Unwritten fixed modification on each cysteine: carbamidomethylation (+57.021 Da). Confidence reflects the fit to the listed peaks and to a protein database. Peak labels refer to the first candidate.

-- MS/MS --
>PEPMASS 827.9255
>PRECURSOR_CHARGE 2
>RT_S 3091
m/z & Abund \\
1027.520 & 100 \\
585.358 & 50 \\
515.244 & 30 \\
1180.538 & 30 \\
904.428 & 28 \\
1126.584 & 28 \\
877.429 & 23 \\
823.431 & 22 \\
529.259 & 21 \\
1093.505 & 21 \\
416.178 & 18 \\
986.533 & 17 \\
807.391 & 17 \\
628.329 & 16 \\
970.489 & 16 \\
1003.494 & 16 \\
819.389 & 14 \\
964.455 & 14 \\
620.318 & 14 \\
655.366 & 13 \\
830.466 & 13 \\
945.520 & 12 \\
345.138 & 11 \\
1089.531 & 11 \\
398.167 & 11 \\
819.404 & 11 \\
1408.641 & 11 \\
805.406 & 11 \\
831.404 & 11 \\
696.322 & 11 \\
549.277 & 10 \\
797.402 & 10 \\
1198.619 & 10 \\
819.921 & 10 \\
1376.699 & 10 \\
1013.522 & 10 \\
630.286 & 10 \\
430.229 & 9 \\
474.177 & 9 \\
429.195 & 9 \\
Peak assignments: y8 823.431, y9 +F 970.489, y10 +G 1027.520, y11 +V 1126.584, b6 529.259, b7 +V 628.329, b11-H2O 1089.531, p-NH3++ 819.404, int. SGAE 345.138
Candidate sequences:
* ISGAEAVGFFQGSGLSK - 90%
Chemical formula: C74H115N19O24
Share of listed intensity explained: 33%
Cleavages seen: 4 of 16
Precursor neutral mass: 1653.836 Da
Order not fixed by the main ion series: I1-A6, F10-K17

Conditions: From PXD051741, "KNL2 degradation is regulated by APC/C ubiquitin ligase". The sample under study is from Arabidopsis thaliana. Conditions of this sample: extract: IgG bead affinity purification, in-gel tryptic digest. The protein sample was treated with trypsin for digestion. Measured on maXis.